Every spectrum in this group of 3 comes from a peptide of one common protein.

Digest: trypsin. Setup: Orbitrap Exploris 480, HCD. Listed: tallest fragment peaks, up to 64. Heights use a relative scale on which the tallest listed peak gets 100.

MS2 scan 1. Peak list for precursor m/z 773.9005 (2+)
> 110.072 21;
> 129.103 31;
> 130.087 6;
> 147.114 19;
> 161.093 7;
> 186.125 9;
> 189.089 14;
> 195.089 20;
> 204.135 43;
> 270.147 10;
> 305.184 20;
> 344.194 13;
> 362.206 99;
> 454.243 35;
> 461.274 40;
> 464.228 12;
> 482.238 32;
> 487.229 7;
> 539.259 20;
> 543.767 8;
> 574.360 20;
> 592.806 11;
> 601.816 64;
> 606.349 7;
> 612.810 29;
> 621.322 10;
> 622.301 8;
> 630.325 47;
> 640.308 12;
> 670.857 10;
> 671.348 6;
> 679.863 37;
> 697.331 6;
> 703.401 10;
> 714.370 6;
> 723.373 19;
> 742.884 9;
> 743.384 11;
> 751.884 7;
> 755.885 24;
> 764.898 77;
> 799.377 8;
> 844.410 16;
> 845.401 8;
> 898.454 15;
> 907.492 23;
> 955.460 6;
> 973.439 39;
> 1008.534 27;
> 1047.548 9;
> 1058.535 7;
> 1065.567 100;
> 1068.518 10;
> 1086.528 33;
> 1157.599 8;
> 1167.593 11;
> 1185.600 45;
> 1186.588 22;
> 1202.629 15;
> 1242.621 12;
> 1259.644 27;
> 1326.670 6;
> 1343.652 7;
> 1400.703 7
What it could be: {"TSVGHGTGFELVGTGK": 0.99}
Marked peaks:
| m/z | ion |
|---|---|
| 110.07 | H immonium |
| 129.10 | y1-H2O |
| 130.09 | y1-NH3 |
| 147.11 | y1 |
| 161.09 | a2 |
| 186.13 | y2-H2O |
| 189.09 | b2 |
| 195.09 | GH internal |
| 204.14 | y2 |
| 270.15 | b3-H2O |
| 305.18 | y3 |
| 344.19 | y4-H2O |
| 362.21 | y4 |
| 454.24 | a5 |
| 461.27 | y5 |
| 464.23 | b5-H2O |
| 482.24 | b5 |
| 487.23 | b10(2+) |
| 539.26 | b6 |
| 543.77 | b11(2+) |
| 574.36 | y6 |
| 592.81 | y12-H2O(2+) |
| 601.82 | y12(2+) |
| 612.81 | b13-H2O(2+) |
| 621.32 | y13-H2O(2+) |
| 622.30 | b7-H2O |
| 630.33 | y13(2+) |
| 640.31 | b7 |
| 670.86 | y14-H2O(2+) |
| 671.35 | y14-NH3(2+) |
| 679.86 | y14(2+) |
| 697.33 | b8 |
| 703.40 | y7 |
| 714.37 | y15-H2O(2+) |
| 723.37 | y15(2+) |
| 764.90 | prec-H2O(2+) |
| 844.41 | b9 |
| 907.49 | y9 |
| 973.44 | b10 |
| 1008.53 | y10 |
| 1047.55 | y11-H2O |
| 1058.54 | a11 |
| 1065.57 | y11 |
| 1068.52 | b11-H2O |
| 1086.53 | b11 |
| 1157.60 | a12 |
| 1167.59 | b12-H2O |
| 1185.60 | b12 |
| 1202.63 | y12 |
| 1242.62 | b13 |
| 1259.64 | y13 |
| 1343.65 | b14 |
| 1400.70 | b15 |

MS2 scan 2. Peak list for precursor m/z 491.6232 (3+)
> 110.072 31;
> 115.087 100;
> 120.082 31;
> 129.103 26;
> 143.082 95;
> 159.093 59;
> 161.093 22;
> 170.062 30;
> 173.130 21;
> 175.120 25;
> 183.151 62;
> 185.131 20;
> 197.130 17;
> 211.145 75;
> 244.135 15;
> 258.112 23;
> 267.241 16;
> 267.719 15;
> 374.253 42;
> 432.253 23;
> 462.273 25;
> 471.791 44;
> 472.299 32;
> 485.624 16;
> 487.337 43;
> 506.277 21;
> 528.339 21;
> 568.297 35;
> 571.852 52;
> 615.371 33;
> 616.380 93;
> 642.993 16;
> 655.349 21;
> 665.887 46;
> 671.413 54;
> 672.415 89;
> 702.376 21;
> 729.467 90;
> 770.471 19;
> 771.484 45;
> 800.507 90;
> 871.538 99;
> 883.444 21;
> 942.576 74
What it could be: {"AATSSLAAALELAKR": 0.99}
Marked peaks:
| m/z | ion |
|---|---|
| 115.09 | a2 |
| 143.08 | b2 |
| 175.12 | y1 |
| 185.13 | LA internal |
| 374.25 | y3 |
| 471.79 | y9(2+) |
| 485.62 | prec-H2O(3+) |
| 487.34 | y4 |
| 528.34 | y10(2+) |
| 571.85 | y11(2+) |
| 615.37 | y12(2+) |
| 616.38 | y5 |
| 655.35 | b8-H2O |
| 665.89 | y13(2+) |
| 729.47 | y6 |
| 800.51 | y7 |
| 871.54 | y8 |
| 942.58 | y9 |

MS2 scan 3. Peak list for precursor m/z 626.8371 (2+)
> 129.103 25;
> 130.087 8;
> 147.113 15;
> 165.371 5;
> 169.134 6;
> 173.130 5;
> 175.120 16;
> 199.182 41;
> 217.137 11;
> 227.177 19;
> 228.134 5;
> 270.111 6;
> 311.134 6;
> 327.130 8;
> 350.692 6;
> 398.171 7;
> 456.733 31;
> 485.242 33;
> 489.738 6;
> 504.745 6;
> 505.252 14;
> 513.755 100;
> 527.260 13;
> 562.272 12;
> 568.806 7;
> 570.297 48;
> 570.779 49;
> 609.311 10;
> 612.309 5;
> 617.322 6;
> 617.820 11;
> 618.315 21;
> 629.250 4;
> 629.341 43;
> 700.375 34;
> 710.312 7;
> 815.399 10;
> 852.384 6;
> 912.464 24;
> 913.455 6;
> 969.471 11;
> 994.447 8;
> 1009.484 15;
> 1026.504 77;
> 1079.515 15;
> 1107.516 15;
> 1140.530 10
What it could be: {"LLGGPDAPKNDR": 0.99}
Marked peaks:
| m/z | ion |
|---|---|
| 175.12 | y1 |
| 199.18 | a2 |
| 227.18 | b2 |
| 228.13 | LGG internal |
| 270.11 | GPD internal |
| 327.13 | GGPD internal |
| 350.69 | y6(2+) |
| 456.73 | y8(2+) |
| 485.24 | y9(2+) |
| 504.75 | y10-H2O(2+) |
| 513.76 | y10(2+) |
| 570.30 | y11(2+) |
| 612.31 | y5-NH3 |
| 629.34 | y5 |
| 700.38 | y6 |
| 815.40 | y7 |
| 912.46 | y8 |
| 1009.48 | y10-NH3 |
| 1026.50 | y10 |

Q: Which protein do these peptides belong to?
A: 4-hydroxythreonine-4-phosphate dehydrogenase PdxA (pdxA, A0A4P6HKL7, Solidesulfovibrio carbinolicus).

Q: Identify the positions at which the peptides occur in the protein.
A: LLGGPDAPKNDR (29-40), TSVGHGTGFELVGTGK (303-318), AATSSLAAALELAKR (319-333).

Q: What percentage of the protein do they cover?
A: Covered residues: 43/336 (13%).